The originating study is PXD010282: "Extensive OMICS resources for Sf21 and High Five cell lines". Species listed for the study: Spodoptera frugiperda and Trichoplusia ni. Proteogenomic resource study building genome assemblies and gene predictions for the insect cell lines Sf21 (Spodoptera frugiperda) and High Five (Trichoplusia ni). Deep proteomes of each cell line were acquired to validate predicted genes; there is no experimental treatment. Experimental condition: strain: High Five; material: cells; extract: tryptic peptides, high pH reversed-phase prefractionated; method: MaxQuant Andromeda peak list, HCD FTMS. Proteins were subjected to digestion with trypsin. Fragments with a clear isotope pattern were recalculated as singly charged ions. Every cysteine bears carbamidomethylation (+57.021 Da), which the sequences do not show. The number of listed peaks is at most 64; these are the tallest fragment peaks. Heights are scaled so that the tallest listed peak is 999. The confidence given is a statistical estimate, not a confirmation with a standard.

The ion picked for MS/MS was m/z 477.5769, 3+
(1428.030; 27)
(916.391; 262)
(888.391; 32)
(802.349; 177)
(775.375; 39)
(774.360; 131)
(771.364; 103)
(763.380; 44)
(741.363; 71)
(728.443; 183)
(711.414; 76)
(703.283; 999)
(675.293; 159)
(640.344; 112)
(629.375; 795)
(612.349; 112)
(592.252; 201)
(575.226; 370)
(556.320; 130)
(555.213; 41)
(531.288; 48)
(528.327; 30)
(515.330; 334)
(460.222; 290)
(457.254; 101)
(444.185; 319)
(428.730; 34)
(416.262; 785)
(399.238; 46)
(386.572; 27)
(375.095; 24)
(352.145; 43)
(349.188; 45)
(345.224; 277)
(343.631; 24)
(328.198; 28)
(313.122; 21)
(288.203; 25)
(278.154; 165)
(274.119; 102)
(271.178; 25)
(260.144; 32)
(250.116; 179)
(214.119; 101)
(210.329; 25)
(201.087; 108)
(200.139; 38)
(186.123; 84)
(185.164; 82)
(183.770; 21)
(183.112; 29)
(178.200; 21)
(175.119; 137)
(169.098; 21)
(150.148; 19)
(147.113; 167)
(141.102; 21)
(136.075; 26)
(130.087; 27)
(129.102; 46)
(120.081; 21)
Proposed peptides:
  GRDDMQVNVAGLR [very high, 99%]
Precursor error: -0.5 ppm
Backbone bonds with an ion: 9 of 12
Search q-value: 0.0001
Protein match: Epsin-1 (LOC113492238, A0A7E5VAW3)
Position in protein: 4-16
Species: Trichoplusia ni
Measured neutral mass: 1429.709 Da
Matched peaks:
(1428.030; 27) = ?
(916.391; 262) = b8
(888.391; 32) = ?
(802.349; 177) = b7
(775.375; 39) = ?
(774.360; 131) = a7
(771.364; 103) = ?
(763.380; 44) = ?
(741.363; 71) = ?
(728.443; 183) = y7
(711.414; 76) = y7-NH3
(703.283; 999) = b6
(675.293; 159) = a6
(640.344; 112) = ?
(629.375; 795) = y6
(612.349; 112) = y6-NH3
(592.252; 201) = ?
(575.226; 370) = b5
(556.320; 130) = ?
(555.213; 41) = ?
(531.288; 48) = ?
(528.327; 30) = ?
(515.330; 334) = y5
(460.222; 290) = ?
(457.254; 101) = ?
(444.185; 319) = b4
(428.730; 34) = ?
(416.262; 785) = y4
(399.238; 46) = y4-NH3
(386.572; 27) = ?
(375.095; 24) = ?
(352.145; 43) = b6++
(349.188; 45) = ?
(345.224; 277) = y3
(343.631; 24) = b6-NH3++
(328.198; 28) = y3-NH3
(313.122; 21) = ?
(288.203; 25) = y2
(278.154; 165) = ?
(274.119; 102) = ?
(271.178; 25) = y2-NH3
(260.144; 32) = ?
(250.116; 179) = ?
(214.119; 101) = internal VN
(210.329; 25) = ?
(201.087; 108) = ?
(200.139; 38) = ?
(186.123; 84) = internal VN-CO
(185.164; 82) = ?
(183.770; 21) = ?
(183.112; 29) = ?
(178.200; 21) = ?
(175.119; 137) = y1
(169.098; 21) = ?
(150.148; 19) = ?
(147.113; 167) = ?
(141.102; 21) = ?
(136.075; 26) = ?
(130.087; 27) = ?
(129.102; 46) = ?
(120.081; 21) = ?